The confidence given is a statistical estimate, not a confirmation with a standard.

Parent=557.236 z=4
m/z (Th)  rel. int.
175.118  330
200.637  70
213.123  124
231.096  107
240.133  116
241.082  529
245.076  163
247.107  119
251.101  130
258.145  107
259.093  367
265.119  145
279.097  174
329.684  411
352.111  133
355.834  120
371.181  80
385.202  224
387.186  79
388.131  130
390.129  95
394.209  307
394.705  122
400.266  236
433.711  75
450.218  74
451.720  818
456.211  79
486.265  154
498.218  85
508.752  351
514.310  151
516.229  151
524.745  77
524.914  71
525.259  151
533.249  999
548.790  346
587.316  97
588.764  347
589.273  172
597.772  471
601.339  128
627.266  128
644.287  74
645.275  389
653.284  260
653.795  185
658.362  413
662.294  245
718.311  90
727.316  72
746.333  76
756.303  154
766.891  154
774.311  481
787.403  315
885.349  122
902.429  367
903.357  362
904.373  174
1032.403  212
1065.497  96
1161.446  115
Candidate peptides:
- KEEEEEEEEYDEGSNPKR 99%
Elemental formula: C90H136N24O42
Theoretical neutral mass: 2224.9244 Da
Stretches of unproven order: K1-E2, P16-K17
Assignments: 175.118: y1 | 400.266: y3 | 200.637: y3^2 | 514.310: y4 | 601.339: y5 | 658.362: y6 | 329.684: y6^2 | 787.403: y7 | 394.209: y7^2 | 902.429: y8 | 451.720: y8^2 | 1065.497: y9 | 533.249: y9^2 | 355.834: y9^3 | 597.772: y10^2 | 662.294: y11^2 | 258.145: b2 | 387.186: b3 | 516.229: b4 | 645.275: b5 | 774.311: b6 | 903.357: b7 | 1032.403: b8 | 1161.446: b9 | 385.202: y7-H2O^2 | 524.745: y9-NH3^2 | 588.764: y10-H2O^2 | 653.284: y11-H2O^2 | 718.311: y12-NH3^2 | 240.133: b2-H2O | 498.218: b4-H2O | 627.266: b5-H2O | 756.303: b6-H2O | 885.349: b7-H2O | 231.096: int EE-CO | 241.082: int EE-H2O | 245.076: int DE | 251.101: int YD-CO | 259.093: int EE | 279.097: int YD | 388.131: int EEE

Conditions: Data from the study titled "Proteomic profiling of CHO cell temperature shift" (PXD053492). In terms of species, the sample is from Cricetulus griseus. Sample conditions: strain: CHO-K1 (monoclonal antibody producing); material: cells; medium: SFM-II; treatment: temperature shift to 31 °C. Digestion protease: trypsin. MS2 spectra: HCD, acquired on Orbitrap Eclipse.